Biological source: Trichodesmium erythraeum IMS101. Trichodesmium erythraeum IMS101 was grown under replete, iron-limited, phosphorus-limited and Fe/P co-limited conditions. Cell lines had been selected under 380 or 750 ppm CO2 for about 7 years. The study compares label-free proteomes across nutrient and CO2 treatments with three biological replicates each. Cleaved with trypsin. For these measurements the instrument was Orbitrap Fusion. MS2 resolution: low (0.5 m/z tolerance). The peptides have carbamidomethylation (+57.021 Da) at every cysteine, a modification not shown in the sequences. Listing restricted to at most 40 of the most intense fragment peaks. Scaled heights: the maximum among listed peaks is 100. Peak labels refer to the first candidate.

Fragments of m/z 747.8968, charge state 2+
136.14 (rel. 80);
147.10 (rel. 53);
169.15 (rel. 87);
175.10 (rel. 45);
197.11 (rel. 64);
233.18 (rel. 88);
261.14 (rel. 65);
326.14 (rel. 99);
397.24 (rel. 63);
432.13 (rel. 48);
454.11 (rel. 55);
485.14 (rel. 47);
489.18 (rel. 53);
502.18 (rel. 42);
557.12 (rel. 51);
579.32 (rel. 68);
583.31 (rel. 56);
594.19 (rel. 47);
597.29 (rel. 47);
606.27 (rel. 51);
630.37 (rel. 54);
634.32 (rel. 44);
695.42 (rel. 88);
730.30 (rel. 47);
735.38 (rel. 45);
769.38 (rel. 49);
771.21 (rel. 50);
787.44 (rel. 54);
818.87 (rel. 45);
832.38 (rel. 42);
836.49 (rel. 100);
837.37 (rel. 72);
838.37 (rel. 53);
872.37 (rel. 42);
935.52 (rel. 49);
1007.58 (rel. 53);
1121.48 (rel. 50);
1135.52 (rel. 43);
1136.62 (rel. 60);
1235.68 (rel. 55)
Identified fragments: 147.10 [y1 +K], 432.13 [y4 +TIA], 634.32 [y6 +MA], 735.38 [y7 +T], 836.49 [y8 +T], 935.52 [y9 +V], 1135.52 [y11 +EA], 261.14 [b2 +YP], 489.18 [b4 +VE], 233.18 [a2]
Sequence: YPVEAVTTMATIAK (99%)
Modifications: none; Error: -0.6 ppm; Share of listed intensity explained: 26%; Cleavages seen: 9 of 13; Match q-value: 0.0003; From protein: Pyruvate kinase (Tery_2926, Q110I2); Position in protein: 325-338; Taxon: Trichodesmium erythraeum; Observed mass: 1493.779 Da; Stretches of unproven order: Y1-P2, M9-A10, T11-A13